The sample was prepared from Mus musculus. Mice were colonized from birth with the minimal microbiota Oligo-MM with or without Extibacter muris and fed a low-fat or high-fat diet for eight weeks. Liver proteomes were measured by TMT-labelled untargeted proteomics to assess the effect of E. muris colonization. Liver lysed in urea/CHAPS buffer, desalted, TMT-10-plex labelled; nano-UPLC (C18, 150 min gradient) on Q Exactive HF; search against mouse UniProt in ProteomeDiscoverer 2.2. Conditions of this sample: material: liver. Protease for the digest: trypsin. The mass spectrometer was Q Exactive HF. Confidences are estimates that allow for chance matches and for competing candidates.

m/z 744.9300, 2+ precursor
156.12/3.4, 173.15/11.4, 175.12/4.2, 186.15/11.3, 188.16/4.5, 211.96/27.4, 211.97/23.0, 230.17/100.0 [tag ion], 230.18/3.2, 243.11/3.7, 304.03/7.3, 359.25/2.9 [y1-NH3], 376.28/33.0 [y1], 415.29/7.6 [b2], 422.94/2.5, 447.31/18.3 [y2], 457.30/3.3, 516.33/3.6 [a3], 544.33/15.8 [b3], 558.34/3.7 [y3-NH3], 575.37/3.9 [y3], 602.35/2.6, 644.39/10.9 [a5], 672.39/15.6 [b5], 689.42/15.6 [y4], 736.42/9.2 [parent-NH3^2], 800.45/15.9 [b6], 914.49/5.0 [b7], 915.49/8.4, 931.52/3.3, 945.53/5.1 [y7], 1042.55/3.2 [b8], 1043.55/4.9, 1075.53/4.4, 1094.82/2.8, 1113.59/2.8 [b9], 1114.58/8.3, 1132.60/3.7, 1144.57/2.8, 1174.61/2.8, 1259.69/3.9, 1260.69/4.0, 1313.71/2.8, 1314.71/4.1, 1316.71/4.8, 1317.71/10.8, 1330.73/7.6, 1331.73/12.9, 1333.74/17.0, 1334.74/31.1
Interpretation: K(tmt)GEGAQNQAK(tmt)
P(correct): 85%
Competing matches: (tmt)-KGEGAQNQAK(tmt), 10%
Positional isomers that this scan does not fully resolve.
Modifications: a TMT 6/10/11-plex tag on K1 and a TMT 6/10/11-plex tag on K10
Chemical formula: C57[13C]8H111N17[15N]2O20
Monoisotopic mass: 1487.8462 Da
Precursor mass error: -0.5 ppm
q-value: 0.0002
Protein: Ribosome-binding protein 1 (Rrbp1, Q99PL5)
Protein's organism: Mus musculus
Precursor neutral mass: 1487.845 Da